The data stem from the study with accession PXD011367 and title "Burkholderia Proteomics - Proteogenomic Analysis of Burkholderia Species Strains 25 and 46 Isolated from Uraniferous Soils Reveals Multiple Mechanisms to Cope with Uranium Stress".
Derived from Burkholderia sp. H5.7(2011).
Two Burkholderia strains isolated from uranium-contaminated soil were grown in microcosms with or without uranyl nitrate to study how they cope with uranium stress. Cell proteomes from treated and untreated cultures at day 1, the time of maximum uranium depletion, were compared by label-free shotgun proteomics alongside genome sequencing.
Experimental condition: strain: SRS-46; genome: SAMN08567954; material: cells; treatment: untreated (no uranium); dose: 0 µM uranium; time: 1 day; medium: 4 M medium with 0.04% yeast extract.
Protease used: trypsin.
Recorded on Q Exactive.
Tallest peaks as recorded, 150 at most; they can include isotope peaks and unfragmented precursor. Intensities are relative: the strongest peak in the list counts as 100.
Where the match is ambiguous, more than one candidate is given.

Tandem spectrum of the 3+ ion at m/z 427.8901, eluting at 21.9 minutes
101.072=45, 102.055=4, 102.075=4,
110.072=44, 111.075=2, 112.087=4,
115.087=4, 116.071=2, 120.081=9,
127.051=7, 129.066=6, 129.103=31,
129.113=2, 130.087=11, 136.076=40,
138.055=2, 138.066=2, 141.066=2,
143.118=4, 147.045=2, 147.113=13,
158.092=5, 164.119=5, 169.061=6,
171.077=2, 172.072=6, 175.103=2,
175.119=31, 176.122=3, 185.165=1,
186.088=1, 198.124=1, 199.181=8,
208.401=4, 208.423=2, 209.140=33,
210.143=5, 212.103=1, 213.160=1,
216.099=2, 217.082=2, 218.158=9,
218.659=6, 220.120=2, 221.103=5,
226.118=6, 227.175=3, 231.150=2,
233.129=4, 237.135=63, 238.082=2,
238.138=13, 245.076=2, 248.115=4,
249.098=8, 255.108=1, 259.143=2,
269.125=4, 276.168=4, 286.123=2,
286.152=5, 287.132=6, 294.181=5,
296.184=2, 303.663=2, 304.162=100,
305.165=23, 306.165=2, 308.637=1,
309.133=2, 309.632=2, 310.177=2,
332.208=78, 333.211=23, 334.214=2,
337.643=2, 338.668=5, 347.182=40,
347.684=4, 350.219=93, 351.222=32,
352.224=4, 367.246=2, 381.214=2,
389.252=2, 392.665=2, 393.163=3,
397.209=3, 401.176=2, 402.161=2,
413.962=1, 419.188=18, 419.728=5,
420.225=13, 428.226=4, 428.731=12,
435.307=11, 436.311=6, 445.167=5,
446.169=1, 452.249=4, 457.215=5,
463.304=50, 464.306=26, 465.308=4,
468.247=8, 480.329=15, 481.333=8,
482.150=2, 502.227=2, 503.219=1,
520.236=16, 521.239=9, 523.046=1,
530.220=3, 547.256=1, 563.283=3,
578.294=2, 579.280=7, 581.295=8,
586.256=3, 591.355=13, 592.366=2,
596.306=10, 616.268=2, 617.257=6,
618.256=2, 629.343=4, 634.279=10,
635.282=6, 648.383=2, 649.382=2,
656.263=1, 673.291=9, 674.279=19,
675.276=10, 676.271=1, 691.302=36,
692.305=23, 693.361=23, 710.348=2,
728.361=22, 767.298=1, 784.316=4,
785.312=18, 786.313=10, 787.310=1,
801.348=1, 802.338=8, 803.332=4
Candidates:
* HVLIQGNTDER (prob. 99%)
PTMs: none | Elemental formula: C53H88N18O19 | Monoisotopic mass: 1280.6473 Da | Matched intensity: 64% | Measured neutral mass: 1280.648 Da | Stretches of unproven order: H1-V2
Fragment assignments: 101.07: imm. Q, 102.06: imm. E, 102.08: imm. Q iso1, 110.07: imm. H, 111.08: imm. H iso1, 112.09: imm. R-NH3, 129.11: imm. R, 158.09: y1-NH3+, 172.07: int GN, 175.12: y1+, 176.12: y1+ iso1, 185.17: int VL-CO, 186.09: int QG, 199.18: int LI-CO, 209.14: a2+, 210.14: a2+ iso1, 213.16: int VL, 216.10: int NT, 217.08: int TD, 227.18: int LI, 237.14: b2+, 238.14: b2+ iso1, 245.08: int DE, 286.15: y2-H2O+, 287.13: y2-NH3+, 296.18: b5++, 304.16: y2+, 305.17: y2+ iso1, 306.17: y2+ iso2, 308.64: y5-H2O++, 309.13: y5-NH3++, 309.63: y5-NH3++ iso1, 332.21: b3-H2O+, 333.21: b3-H2O+ iso1, 334.21: b3-H2O+ iso2, 337.64: y6-NH3++, 350.22: b3+, 351.22: b3+ iso1, 352.22: b3+ iso2, 401.18: y3-H2O+, 402.16: y3-NH3+, 419.19: y3+, 435.31: a4+, 436.31: a4+ iso1, 463.30: b4+, 464.31: b4+ iso1, 465.31: b4+ iso2, 502.23: y4-H2O+, 520.24: y4+, 521.24: y4+ iso1, 616.27: y5-H2O+, 617.26: y5-NH3+, 618.26: y5-NH3+ iso1, 634.28: y5+, 635.28: y5+ iso1, 648.38: b6+, 649.38: b6+ iso1, 673.29: y6-H2O+, 674.28: y6-NH3+, 675.28: y6-NH3+ iso1, 691.30: y6+, 692.31: y6+ iso1, 801.35: y7-H2O+, 802.34: y7-NH3+
Likely co-fragmented peptide: KFEGTFK (2+, m/z 428.73): 147.11: y1+, 276.17: b2+, 294.18: y2+, 452.25: y4+, 563.28: b5+, 581.30: y5+, 710.35: b6+, 728.36: y6+